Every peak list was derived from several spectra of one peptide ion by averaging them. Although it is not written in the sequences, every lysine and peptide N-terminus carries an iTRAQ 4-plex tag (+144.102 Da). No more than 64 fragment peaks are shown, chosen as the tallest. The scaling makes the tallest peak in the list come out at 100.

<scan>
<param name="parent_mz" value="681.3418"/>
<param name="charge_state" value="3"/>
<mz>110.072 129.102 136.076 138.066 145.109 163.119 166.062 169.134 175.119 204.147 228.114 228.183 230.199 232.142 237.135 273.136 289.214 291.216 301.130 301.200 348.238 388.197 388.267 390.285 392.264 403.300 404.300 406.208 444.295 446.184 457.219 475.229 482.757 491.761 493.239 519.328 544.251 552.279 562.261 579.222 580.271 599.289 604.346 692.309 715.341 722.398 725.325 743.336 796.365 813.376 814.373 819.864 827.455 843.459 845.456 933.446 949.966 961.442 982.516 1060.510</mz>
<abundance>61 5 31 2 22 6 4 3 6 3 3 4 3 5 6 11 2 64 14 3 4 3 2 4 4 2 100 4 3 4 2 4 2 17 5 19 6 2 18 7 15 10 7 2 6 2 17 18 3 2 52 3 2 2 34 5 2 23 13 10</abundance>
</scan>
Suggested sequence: SSSSSYAFVHYYDLK, probability 99%
PTMs: only the fixed ones | Formula: C89[13C]6H136N20[15N]2O28 | Calculated monoisotopic mass: 2041.0036 Da | Explained intensity: 87% | Bonds covered: 12 of 14
Annotation:
mz,ion
291.216,y1+
404.300,y2+
519.328,y3+
845.456,y5+
982.516,y6+
491.761,y6++
232.142,b1+
406.208,b3+
493.239,b4+
580.271,b5+
743.336,b6+
814.373,b7+
961.442,b8+
1060.510,b9+
599.289,b10++
819.864,b13++
482.757,y6-H2O++
388.197,b3-H2O+
475.229,b4-H2O+
562.261,b5-H2O+
725.325,b6-H2O+
796.365,b7-H2O+
204.147,a1+
552.279,a5+
715.341,a6+
933.446,a8+
237.135,int. VH
273.136,int. HY-CO
301.130,int. HY
579.222,int. HYYD
110.072,imm(H)
136.076,imm(Y)
145.109,tag ion

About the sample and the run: Derived from Plasmodium falciparum. Tandem mass spectra were obtained by HCD.